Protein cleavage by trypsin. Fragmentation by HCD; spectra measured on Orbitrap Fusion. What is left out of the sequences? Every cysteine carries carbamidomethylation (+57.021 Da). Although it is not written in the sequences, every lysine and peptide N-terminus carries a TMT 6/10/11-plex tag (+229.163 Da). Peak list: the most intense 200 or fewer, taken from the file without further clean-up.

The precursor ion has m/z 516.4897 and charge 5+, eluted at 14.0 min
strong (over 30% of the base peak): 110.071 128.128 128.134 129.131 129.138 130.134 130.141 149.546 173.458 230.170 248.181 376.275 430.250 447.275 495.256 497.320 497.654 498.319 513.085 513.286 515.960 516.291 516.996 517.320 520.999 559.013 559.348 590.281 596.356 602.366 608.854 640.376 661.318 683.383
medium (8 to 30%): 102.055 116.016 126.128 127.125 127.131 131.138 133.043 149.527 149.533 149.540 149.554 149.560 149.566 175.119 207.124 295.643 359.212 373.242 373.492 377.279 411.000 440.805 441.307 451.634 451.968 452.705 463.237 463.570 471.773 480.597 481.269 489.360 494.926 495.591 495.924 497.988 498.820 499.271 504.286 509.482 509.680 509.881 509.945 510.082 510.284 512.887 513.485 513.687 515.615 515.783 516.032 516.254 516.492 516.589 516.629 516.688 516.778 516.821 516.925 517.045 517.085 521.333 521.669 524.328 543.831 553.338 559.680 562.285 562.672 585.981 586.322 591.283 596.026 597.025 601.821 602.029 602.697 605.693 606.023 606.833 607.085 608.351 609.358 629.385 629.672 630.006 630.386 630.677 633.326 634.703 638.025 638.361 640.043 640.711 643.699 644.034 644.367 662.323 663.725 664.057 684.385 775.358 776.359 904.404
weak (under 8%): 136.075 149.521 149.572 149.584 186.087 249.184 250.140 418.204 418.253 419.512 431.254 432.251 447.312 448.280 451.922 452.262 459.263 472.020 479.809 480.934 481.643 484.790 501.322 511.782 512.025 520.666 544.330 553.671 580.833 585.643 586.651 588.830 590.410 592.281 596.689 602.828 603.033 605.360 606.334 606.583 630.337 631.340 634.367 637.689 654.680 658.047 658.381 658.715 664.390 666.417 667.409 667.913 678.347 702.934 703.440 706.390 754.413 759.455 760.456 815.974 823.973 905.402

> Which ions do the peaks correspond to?
376.275 (y1+ +K), 440.805 (y3++ +FK), 451.634 (y5+++ +KD), 497.320 (y6+++ +H), 520.999 (y7+++ +A), 559.013 (y8+++ +N), 602.029 (y9+++ +E), 640.043 (y10+++ +N), 663.725 (y11+++ +A), 359.212 (b1+ +E), 430.250 (b2+ +A), 590.281 (b3+ +C), 661.318 (b4+ +A), 775.358 (b5+ +N), 904.404 (b6+ +E), 562.285 (a3+), 633.326 (a4+), 512.887 (precursor-H2O^5), 513.085 (precursor-NH3^5), 516.492 (precursor^5), 102.055 (immonium E), 110.071 (immonium H), 133.043 (immonium C(cam)), 230.170 (whole tag), 126.128 (tag reporter), 127.125 (tag reporter), 127.131 (tag reporter), 128.128 (tag reporter), 128.134 (tag reporter), 129.131 (tag reporter), 129.138 (tag reporter), 130.134 (tag reporter), 130.141 (tag reporter), 131.138 (tag reporter), 377.279 (y1+ 13C), 431.254 (b2+ 13C), 441.307 (y3++ 13C), 451.968 (y5+++ 13C), 497.654 (y6+++ 13C), 497.988 (y6+++ 13C2), 513.286 (precursor-NH3^5 13C), 513.485 (precursor-NH3^5 13C2), 513.687 (precursor-NH3^5 13C3), 516.688 (precursor^5 13C), 521.333 (y7+++ 13C), 521.669 (y7+++ 13C2), 559.348 (y8+++ 13C), 559.680 (y8+++ 13C2), 591.283 (b3+ 13C), 592.281 (b3+ 13C2), 602.366 (y9+++ 13C), 602.697 (y9+++ 13C2), 603.033 (y9+++ 13C3), 640.376 (y10+++ 13C), 640.711 (y10+++ 13C2), 662.323 (b4+ 13C), 664.057 (y11+++ 13C), 664.390 (y11+++ 13C2), 776.359 (b5+ 13C), 905.402 (b6+ 13C)

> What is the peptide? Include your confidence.
EACANENAHKDFKK
Reliability: very strong, 99%

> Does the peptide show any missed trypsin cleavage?
2 skipped, after K10 and K13.

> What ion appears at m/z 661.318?
What appears at m/z 661.318 is b4+, namely the first 4 residues (EACA), charge 1+.

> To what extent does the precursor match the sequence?
The theoretical value, m/z 516.4902, yields a relative error of -0.9 ppm.

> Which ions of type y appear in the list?
y1, y3, y5, y6, y7, y8, y9, y10 and y11.